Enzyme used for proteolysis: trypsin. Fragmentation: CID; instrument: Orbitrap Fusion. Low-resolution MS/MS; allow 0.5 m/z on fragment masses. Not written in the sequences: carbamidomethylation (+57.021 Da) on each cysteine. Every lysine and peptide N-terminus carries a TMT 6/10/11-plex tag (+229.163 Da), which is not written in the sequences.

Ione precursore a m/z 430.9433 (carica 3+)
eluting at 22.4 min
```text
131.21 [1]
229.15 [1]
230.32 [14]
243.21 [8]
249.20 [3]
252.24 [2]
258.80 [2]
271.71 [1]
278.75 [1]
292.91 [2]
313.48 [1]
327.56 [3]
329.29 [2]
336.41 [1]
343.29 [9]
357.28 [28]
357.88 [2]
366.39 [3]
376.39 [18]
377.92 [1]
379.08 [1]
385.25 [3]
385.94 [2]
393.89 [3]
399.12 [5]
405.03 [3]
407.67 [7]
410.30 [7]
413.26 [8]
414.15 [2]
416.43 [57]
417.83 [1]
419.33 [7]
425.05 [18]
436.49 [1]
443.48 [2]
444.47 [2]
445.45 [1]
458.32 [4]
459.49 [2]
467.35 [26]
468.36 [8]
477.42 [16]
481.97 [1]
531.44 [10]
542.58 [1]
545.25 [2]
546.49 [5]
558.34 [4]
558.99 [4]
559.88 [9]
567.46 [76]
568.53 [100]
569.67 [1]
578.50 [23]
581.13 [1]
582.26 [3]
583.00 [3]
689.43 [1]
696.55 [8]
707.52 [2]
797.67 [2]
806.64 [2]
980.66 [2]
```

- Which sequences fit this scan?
  #1 VRVETTK (0.99)

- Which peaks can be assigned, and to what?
  243.21: b2²⁺
329.29: b1
357.28: b4²⁺
376.39: y1
425.05: parent-H2O³⁺
458.32: b6²⁺
467.35: b2-H2O
477.42: y2
567.46: b3-NH3
578.50: y3
696.55: b4-NH3

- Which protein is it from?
  Myosin-binding protein C, cardiac-type (Mybpc3, O70468), residues 721 to 727.